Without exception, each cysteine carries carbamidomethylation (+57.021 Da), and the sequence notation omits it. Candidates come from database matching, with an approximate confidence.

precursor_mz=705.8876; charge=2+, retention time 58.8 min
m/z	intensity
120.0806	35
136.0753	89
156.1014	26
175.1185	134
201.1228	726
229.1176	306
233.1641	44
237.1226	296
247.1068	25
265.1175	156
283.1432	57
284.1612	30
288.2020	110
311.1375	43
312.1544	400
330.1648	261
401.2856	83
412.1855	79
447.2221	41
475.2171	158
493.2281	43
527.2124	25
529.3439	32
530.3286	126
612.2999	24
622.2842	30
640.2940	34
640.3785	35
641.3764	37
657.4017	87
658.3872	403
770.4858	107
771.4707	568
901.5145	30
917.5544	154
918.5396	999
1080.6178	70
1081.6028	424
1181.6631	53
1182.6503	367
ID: DITYFIQQ(deam)LLR (65%); or DITYFIQ(deam)QLLR (20%)
Localization is not certain.
Observed mass: 1409.761 Da
Explained peaks, assuming the first:
mz,ion
120.0806,Imm-F
136.0753,Imm-Y
175.1185,y1
201.1228,a2
229.1176,b2
237.1226,internal-TY-28
247.1068,internal-TY-18
265.1175,internal-TY
283.1432,internal-YF-28
288.2020,y2
311.1375,internal-YF
312.1544,b3-18
330.1648,b3
401.2856,y3
412.1855,internal-TYF
475.2171,b4-18
493.2281,b4
530.3286,y4
612.2999,a5
622.2842,b5-18
640.2940,b5
658.3872,y5
771.4707,y6
901.5145,y7-17
918.5396,y7
1081.6028,y8
1182.6503,y9

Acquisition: Derived from Homo sapiens. The protease used was trypsin. The spectra were recorded with HCD fragmentation.